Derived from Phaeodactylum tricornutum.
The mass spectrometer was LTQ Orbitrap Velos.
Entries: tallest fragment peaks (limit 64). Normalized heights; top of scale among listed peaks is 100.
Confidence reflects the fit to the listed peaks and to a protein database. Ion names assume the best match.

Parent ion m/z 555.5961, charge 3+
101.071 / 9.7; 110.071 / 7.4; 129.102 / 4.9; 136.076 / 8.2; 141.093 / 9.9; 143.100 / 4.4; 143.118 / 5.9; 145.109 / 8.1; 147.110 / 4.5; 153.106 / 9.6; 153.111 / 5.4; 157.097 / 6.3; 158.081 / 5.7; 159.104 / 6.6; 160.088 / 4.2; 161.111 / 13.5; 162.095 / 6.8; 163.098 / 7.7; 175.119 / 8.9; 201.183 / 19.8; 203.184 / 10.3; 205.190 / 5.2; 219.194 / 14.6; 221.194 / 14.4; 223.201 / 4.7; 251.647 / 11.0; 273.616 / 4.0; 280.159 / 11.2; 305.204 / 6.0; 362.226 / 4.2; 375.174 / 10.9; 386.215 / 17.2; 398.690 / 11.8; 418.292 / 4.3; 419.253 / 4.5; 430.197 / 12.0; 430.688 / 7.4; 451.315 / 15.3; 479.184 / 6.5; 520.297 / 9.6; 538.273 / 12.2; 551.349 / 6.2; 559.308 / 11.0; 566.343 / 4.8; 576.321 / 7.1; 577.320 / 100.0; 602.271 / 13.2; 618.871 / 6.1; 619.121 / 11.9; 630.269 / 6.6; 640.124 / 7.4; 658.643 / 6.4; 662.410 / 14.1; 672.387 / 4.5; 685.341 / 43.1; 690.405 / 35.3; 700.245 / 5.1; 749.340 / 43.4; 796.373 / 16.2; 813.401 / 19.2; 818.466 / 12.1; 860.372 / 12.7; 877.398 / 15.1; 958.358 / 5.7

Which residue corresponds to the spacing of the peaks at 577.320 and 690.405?
A residue mass of 113.084, that of leucine or isoleucine (L/I), matches the observed gap of 113.085.

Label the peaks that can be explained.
{"y1": 175.119, "y4": 386.215, "y6": 700.245, "b1": 362.226, "b2": 419.253, "b3": 520.297, "b4": 577.320, "b5": 690.405, "b6": 818.466, "y6-H3PO4": 602.271, "y7-H3PO4": 749.340, "y7-H3PO4 2+": 375.174, "y8-H3PO4": 877.398, "y8-NH3": 958.358, "y8-H2O 2+": 479.184, "b4-H2O": 559.308, "b5-H2O": 672.387, "a5": 662.410, "Q immonium": 101.071}

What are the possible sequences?
(+304.21)-GGTGIQFS(+79.97)M(+15.99)GGPR [98%]

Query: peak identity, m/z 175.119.
For m/z 175.119, the assignment is y1: the last residue (R), charge 1+.

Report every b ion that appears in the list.
b1, b2, b3, b4, b5 and b6.

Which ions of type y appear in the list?
y1, y4 and y6.

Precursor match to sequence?
Against the calculated m/z of 555.5971, the error is -1.9 ppm.